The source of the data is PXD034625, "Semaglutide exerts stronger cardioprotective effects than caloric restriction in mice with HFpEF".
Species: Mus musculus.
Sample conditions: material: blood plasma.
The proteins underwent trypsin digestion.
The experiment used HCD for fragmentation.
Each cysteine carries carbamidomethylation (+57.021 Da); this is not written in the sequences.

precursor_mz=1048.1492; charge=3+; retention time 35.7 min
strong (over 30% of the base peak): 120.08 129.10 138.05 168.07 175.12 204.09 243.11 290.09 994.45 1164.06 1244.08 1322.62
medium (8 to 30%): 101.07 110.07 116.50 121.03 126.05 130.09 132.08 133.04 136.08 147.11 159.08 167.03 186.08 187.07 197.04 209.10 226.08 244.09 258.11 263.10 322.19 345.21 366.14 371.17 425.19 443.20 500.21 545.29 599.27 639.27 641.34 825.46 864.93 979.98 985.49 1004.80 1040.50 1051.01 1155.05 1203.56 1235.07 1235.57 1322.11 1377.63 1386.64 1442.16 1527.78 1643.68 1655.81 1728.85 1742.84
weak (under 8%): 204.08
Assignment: NQQEGVCPEGSIDNSPVKW[+31.9898]CALSHLER
Chance of being right: 0.90
Calculated monoisotopic mass: 3141.4244 Da
Error: +0.4 ppm
Matched intensity: 42%
Cleavages seen: 13 of 26
Protein match: Serotransferrin (Tf, Q921I1)
Position in protein: 344-370
Organism: Mus musculus
Order not fixed by the main ion series: N1-Q2, G5-V6, P8-E9, G10-D13, N14-S15, P16-K18, A21-L22, S23-E26
Assignments: 175.12: y1+; 641.34: y5+; 825.46: y7+; 985.49: y8+; 1203.56: y9+; 1527.78: y12+; 1728.85: y14+; 864.93: y14++; 1051.01: y18++; 1164.06: y20++; 1244.08: y21++; 1322.11: y23++; 1386.64: y24++; 243.11: b2+; 371.17: b3+; 500.21: b4+; 1155.05: y20-H2O++; 1235.07: y21-H2O++; 1235.57: y21-NH3++; 1377.63: y24-H2O++; 1442.16: y25-NH3++; 226.08: b2-NH3+; 639.27: b6-NH3+; 599.27: PEGSID internal; 101.07: immonium Q; 110.07: immonium H; 133.04: immonium C(cam); 1322.62: y23++ isotope